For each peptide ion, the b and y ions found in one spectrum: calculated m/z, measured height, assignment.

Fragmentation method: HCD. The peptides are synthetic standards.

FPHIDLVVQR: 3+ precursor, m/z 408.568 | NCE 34
x = 175.119 intensity = 40 label = y1
x = 201.627 intensity = 2 label = y3++
x = 245.128 intensity = 2 label = b2
x = 303.178 intensity = 39 label = y2
x = 305.653 intensity = 6 label = b5++
x = 382.187 intensity = 13 label = b3
x = 402.246 intensity = 100 label = y3
x = 490.288 intensity = 4 label = y8++
x = 495.271 intensity = 4 label = b4
x = 501.314 intensity = 25 label = y4
x = 610.298 intensity = 19 label = b5
x = 614.398 intensity = 9 label = y5
x = 723.382 intensity = 13 label = b6
x = 729.425 intensity = 14 label = y6
x = 822.451 intensity = 1 label = b7
x = 842.509 intensity = 13 label = y7
x = 979.568 intensity = 2 label = y8

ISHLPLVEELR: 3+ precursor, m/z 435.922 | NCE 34
x = 175.119 intensity = 68 label = y1
x = 201.123 intensity = 13 label = b2
x = 274.663 intensity = 5 label = b5++
x = 288.203 intensity = 52 label = y2
x = 338.182 intensity = 70 label = b3
x = 417.246 intensity = 31 label = y3
x = 451.266 intensity = 48 label = b4
x = 546.288 intensity = 100 label = y4
x = 548.319 intensity = 25 label = b5
x = 645.357 intensity = 44 label = y5
x = 661.403 intensity = 21 label = b6
x = 758.441 intensity = 3 label = y6
x = 855.493 intensity = 8 label = y7

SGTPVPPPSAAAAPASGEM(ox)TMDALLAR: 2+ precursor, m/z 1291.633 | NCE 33
x = 175.119 intensity = 23 label = y1
x = 246.108 intensity = 9 label = b3
x = 343.161 intensity = 8 label = b4
x = 442.230 intensity = 8 label = b5
x = 543.361 intensity = 44 label = y5
x = 925.443 intensity = 7 label = y19++
x = 1022.496 intensity = 47 label = y21++
x = 1071.022 intensity = 100 label = y22++
x = 1416.712 intensity = 12 label = b17
x = 1478.698 intensity = 48 label = y14
x = 1620.772 intensity = 15 label = y16
x = 1946.931 intensity = 10 label = y20

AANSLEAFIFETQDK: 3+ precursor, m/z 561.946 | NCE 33
x = 143.081 intensity = 60 label = b2
x = 147.113 intensity = 59 label = y1
x = 262.140 intensity = 38 label = y2
x = 344.156 intensity = 10 label = b4
x = 390.198 intensity = 11 label = y3
x = 491.246 intensity = 53 label = y4
x = 620.289 intensity = 30 label = y5
x = 657.320 intensity = 11 label = b7
x = 767.357 intensity = 100 label = y6
x = 880.441 intensity = 26 label = y7
x = 1027.510 intensity = 8 label = y8

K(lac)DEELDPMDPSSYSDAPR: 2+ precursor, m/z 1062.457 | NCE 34
x = 175.119 intensity = 7 label = y1
x = 272.172 intensity = 10 label = y2
x = 316.150 intensity = 29 label = b2
x = 343.209 intensity = 26 label = y3
x = 445.193 intensity = 27 label = b3
x = 545.268 intensity = 3 label = y5
x = 574.235 intensity = 21 label = b4
x = 687.320 intensity = 5 label = b5
x = 708.331 intensity = 2 label = y6
x = 795.363 intensity = 2 label = y7
x = 802.346 intensity = 7 label = b6
x = 882.395 intensity = 3 label = y8
x = 979.448 intensity = 100 label = y9
x = 1094.475 intensity = 8 label = y10
x = 1225.515 intensity = 3 label = y11
x = 1322.568 intensity = 60 label = y12
x = 1437.595 intensity = 14 label = y13
x = 1550.679 intensity = 4 label = y14

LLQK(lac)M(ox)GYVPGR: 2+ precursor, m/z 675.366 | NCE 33
x = 175.119 intensity = 18 label = y1
x = 227.175 intensity = 12 label = b2
x = 232.140 intensity = 4 label = y2
x = 329.193 intensity = 100 label = y3
x = 355.234 intensity = 9 label = b3
x = 428.262 intensity = 16 label = y4
x = 498.253 intensity = 5 label = y8++
x = 555.350 intensity = 5 label = b4
x = 562.282 intensity = 4 label = y9++
x = 588.310 intensity = 2 label = b10++
x = 591.325 intensity = 4 label = y5
x = 618.824 intensity = 2 label = y10++
x = 648.346 intensity = 35 label = y6
x = 795.382 intensity = 26 label = y7
x = 995.498 intensity = 22 label = y8
x = 1123.556 intensity = 14 label = y9
x = 1236.641 intensity = 2 label = y10